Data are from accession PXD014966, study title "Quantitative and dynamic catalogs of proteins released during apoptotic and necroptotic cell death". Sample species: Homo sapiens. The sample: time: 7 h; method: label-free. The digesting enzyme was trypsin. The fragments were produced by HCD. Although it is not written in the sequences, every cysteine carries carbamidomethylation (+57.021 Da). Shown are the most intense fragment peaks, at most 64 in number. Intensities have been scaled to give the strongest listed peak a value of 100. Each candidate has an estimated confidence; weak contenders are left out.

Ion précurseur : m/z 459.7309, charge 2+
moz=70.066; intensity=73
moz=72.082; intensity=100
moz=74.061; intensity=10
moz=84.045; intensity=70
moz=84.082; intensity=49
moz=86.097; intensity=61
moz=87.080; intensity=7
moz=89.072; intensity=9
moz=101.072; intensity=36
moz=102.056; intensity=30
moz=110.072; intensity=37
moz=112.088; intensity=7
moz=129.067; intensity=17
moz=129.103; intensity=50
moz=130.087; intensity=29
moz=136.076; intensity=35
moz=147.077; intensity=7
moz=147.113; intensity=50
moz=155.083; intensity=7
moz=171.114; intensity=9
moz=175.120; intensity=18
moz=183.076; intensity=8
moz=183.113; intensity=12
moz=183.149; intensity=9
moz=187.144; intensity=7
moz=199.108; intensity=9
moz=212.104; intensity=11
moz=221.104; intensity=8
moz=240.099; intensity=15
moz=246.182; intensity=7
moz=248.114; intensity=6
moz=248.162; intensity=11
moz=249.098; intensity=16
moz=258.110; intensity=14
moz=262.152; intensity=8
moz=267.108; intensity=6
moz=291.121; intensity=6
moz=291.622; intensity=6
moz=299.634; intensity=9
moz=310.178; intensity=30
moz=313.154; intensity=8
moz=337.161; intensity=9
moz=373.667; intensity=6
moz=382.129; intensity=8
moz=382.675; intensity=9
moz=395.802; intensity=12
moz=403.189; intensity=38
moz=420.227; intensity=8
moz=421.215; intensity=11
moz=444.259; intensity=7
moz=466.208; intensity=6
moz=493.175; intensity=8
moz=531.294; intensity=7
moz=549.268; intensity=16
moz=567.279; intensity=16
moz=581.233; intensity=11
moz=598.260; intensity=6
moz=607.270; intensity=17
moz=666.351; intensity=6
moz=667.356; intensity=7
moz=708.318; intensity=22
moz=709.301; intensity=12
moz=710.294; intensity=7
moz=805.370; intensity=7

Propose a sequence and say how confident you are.
* LPTSEESR, high

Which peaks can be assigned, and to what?
imm. P: 70.066
imm. T: 74.061
imm. E-H2O: 84.045
imm. L/I: 86.097
imm. E: 102.056
imm. R-NH3: 112.088
y1: 175.120
a2: 183.149
y2: 262.152
y7^2: 403.189
y5: 607.270
y6: 708.318
y7: 805.370
Apparently also in the isolation window: AQHEDQVEQYK (3+, m/z 458.88): y1 147.113, y2 310.178, b3 337.161, b4 466.208, y4 567.279, b5 581.233, y5 666.351